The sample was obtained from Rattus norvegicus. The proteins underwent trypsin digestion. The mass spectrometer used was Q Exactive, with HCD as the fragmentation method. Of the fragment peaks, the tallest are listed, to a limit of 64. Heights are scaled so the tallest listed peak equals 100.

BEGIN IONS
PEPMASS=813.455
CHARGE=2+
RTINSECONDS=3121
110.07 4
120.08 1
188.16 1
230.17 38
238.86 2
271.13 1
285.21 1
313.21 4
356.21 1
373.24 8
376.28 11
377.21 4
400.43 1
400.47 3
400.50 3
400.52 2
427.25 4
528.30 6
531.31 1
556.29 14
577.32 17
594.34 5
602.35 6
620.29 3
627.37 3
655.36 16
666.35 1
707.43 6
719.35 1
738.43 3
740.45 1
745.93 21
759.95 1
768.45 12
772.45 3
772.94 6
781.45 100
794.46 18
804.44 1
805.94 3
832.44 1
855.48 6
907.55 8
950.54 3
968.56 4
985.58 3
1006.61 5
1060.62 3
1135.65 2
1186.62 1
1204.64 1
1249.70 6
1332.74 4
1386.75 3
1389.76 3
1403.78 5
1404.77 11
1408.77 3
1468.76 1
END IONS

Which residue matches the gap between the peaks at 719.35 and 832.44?
The separation is 113.09, consistent with leucine or isoleucine (L/I) at residue mass 113.08.

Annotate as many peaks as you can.
376.28 y1 +K(tmt), 594.34 y2 +W(diox), 707.43 y3 +L, 794.46 y4 +S, 907.55 y5 +I, 1006.61 y6 +V, 1135.65 y7 +E, 1249.70 y8 +N, 377.21 b1 +(tmt)-M(ox), 620.29 b3 +NE, 719.35 b4 +V, 832.44 b5 +I, 577.32 y2-NH3, 427.25 b2-CH4SO, 556.29 b3-CH4SO, 655.36 b4-CH4SO, 768.45 b5-CH4SO, 855.48 b6-CH4SO, 968.56 b7-CH4SO, 1186.62 b8-CH4SO, 781.45 parent-CH4SO 2+, 804.44 parent-H2O 2+, 230.17 cleaved tag

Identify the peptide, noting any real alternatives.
{"(tmt)-M(ox)NEVISLW(diox)K(tmt)": 0.90}

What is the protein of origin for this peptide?
Spectrin alpha chain, non-erythrocytic 1 (Sptan1, P16086), residues 653 to 661; number of other genes with the same peptide: 2.

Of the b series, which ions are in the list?
b1, b3, b4 and b5.

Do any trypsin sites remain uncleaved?
None were missed.

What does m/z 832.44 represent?
The peak at m/z 832.44 is b5: the first 5 residues (MNEVI), charge 1+.